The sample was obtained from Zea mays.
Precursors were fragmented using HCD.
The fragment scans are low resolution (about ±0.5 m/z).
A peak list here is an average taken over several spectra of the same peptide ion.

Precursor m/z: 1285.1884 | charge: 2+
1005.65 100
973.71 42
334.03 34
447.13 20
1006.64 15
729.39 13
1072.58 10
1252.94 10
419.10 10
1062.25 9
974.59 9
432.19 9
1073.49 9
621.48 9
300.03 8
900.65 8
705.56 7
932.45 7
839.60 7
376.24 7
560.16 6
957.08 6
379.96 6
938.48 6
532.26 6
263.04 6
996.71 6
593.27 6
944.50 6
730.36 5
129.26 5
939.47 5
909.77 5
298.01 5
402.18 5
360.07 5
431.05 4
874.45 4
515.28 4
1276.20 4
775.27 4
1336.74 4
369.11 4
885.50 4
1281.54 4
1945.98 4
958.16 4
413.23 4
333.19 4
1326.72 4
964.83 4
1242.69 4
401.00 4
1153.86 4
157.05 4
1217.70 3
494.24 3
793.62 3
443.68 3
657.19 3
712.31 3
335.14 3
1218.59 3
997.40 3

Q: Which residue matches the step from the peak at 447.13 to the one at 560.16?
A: Gap 113.03: leucine or isoleucine (L/I), residue mass 113.08.

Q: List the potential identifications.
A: FDAILPPGQGAIM(ox)AVGASKPTVVADK
P(correct): 99%

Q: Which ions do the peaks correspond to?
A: 1005.65 -> y21++, 334.03 -> b3+, 447.13 -> b4+, 729.39 -> y7+, 1072.58 -> y11+, 419.10 -> a4+, 1062.25 -> y22++, 432.19 -> y4+, 1073.49 -> y11+ isotope, 560.16 -> b5+, 957.08 -> y20++, 532.26 -> a5+, 263.04 -> b2+, 944.50 -> y9+, 730.36 -> y7+ isotope, 939.47 -> b9+, 1276.20 -> parent-H2O++, 333.19 -> y3+, 1242.69 -> y13+, 657.19 -> b6+, 712.31 -> y7-NH3+, 997.40 -> y10-H2O+

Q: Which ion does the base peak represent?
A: The peak at m/z 1005.65 belongs to y21++, i.e. the last 21 residues (PPGQGAIMAVGASKPTVVADK), charge 2+.

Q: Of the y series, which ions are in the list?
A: y3, y4, y7, y9, y11, y13, y20, y21 and y22.

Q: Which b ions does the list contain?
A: b2, b3, b4, b5, b6 and b9.

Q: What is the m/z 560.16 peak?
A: m/z 560.16: b5+, the first 5 residues (FDAIL), charge 1+.